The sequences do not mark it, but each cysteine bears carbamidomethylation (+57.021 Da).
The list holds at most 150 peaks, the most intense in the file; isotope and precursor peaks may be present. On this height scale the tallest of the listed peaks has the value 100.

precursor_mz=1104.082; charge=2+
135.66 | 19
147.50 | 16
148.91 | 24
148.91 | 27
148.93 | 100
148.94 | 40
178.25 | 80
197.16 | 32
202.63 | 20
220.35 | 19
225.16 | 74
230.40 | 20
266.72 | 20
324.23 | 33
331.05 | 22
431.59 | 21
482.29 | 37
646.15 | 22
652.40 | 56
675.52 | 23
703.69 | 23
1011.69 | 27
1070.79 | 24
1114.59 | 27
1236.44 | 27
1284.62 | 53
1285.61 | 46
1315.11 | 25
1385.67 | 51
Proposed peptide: [+26.0157]-VVVTGLGAVTPLGNNPEETWK, 40%; none of these, 60%
Labelled peaks: 197.16 a(2), 225.16 b(2), 324.23 b(3), 482.29 b(5), 652.40 b(7), 1284.62 y(11), 1285.61 y(11)+i, 1385.67 y(12)

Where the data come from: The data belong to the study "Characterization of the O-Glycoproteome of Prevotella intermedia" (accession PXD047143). Species: Prevotella intermedia ATCC 25611 = DSM 20706. Sample details: strain: ATCC 25611. Protease used: trypsin. The instrument used was Orbitrap Fusion Lumos.